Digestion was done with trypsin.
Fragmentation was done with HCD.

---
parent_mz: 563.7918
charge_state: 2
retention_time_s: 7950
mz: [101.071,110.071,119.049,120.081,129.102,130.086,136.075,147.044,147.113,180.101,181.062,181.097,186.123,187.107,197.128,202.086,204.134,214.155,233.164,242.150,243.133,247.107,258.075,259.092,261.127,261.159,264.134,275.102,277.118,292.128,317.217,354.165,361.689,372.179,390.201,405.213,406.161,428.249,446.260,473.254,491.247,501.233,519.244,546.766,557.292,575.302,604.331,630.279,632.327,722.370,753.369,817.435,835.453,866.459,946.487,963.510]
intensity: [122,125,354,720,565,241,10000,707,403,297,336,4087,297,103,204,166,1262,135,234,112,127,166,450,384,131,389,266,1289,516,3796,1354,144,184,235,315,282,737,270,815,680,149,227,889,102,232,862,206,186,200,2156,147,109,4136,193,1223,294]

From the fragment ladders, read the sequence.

The precursor at m/z 563.7918 with charge 2+ has a neutral mass of 1125.569 Da.

y ladder from the C-terminus, baseline water + proton = 19.018:
y1 147.113: +128.095 = K
y2 204.134: +57.021 = G
y3 317.217: +113.083 = L/I
y4 446.260: +129.043 = E
y5 575.302: +129.042 = E
y6 722.370: +147.068 = F
y7 835.453: +113.083 = L/I
y8 963.510: +128.057 = Q
The whole peptide (MH+) lies 163.07 above the last y ion, matching Y

b ladder as read from the N-terminus, with a proton (1.007) as the base:
b2 292.128: +291.121 = a gap that may be Q + Y (this step gives no order)
b3 405.213: +113.085 = L/I

The peptide comes out as YQLFEELGK, calculated mass 1125.571 Da. Telling L from I takes more than these masses.

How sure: secure
Assignments: 136.075: immonium Y | 835.453: y7 | 292.128: b2 | 722.370: y6 | 317.217: y3 | 275.102: b2-17 | 204.134: y2 | 946.487: y8-17 | 519.244: internal-LFEE | 575.302: y5 | 446.260: y4 | 406.161: internal-FEE | 120.081: immonium F | 473.254: y8-18(2+) | 129.102: y1-18 | 277.118: internal-FE | 147.113: y1 | 261.159: internal-LF | 259.092: internal-EE | 390.201: internal-LFE | 186.123: y2-18 | 963.510: y8 | 405.213: b3 | 428.249: y4-18 | 264.134: a2 | 130.086: y1-17 | 233.164: internal-LF-28 | 557.292: y5-18 | 361.689: y6(2+) | 214.155: internal-QL-28 | 243.133: internal-EL | 101.071: immonium Q | 242.150: internal-QL | 817.435: y7-18 | 187.107: y2-17